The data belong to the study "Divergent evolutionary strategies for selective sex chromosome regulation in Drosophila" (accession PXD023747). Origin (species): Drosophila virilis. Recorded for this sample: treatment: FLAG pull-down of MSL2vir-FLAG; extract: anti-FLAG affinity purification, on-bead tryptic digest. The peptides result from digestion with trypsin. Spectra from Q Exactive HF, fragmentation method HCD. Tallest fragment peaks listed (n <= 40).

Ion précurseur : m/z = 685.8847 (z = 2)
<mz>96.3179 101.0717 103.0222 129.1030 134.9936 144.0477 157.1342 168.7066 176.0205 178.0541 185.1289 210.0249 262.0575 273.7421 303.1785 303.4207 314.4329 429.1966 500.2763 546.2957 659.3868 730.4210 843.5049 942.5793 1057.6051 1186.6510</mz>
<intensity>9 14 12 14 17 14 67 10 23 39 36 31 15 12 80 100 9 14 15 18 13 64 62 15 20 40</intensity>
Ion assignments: 303.1785: y2+ +QR | 546.2957: y4+ +KD | 659.3868: y5+ +L | 730.4210: y6+ +A | 843.5049: y7+ +L | 942.5793: y8+ +V | 1057.6051: y9+ +D | 1186.6510: y10+ +E | 185.1289: b2+ +AL | 429.1966: b4+ +ED | 157.1342: a2+ | 101.0717: imm(Q)
Leading candidate: ALEDVLALKDQR
How sure: near certain, 99%
Mods: none; Formula: C59H103N17O20; Precursor error: -1.2 ppm; Backbone bonds with an ion: 8 of 11; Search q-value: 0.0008; Organism: Drosophila virilis; Neutral mass: 1369.755 Da; Residues the ladder does not order: A1-L2, K9-D10, Q11-R12